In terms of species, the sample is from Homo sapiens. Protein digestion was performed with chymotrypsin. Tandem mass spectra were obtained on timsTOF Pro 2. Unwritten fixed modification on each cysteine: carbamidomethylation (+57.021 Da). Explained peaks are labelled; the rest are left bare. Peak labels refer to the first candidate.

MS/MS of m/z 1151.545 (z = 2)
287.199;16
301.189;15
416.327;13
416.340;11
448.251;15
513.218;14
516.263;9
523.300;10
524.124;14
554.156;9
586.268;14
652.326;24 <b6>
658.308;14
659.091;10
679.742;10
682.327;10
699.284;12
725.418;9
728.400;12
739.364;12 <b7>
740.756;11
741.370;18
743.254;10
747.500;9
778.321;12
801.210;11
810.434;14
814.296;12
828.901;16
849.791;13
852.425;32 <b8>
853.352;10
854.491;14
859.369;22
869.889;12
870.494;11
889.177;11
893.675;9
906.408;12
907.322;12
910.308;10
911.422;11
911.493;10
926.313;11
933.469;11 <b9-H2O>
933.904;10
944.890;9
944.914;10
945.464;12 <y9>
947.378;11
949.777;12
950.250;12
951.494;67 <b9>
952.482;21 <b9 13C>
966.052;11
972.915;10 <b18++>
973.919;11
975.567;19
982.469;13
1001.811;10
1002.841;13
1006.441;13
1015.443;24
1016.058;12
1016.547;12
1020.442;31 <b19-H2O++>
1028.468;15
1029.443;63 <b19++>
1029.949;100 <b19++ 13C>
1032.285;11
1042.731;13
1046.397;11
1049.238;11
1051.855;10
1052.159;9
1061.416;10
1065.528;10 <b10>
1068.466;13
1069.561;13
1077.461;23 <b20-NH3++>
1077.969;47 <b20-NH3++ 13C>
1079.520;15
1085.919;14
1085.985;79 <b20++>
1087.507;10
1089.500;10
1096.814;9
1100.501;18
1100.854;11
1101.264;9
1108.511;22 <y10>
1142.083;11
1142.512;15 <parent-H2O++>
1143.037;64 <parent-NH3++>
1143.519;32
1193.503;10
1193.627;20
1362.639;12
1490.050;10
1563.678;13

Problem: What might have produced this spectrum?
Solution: AHTNVESLVNEYDDNGEGIIL
Assignment confidence: confident, 99%

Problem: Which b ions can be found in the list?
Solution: b6, b7, b8, b9, b10, b18, b19 and b20.

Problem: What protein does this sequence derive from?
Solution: Protein disulfide-isomerase A3 (PDIA3, P30101), residues 185 to 205.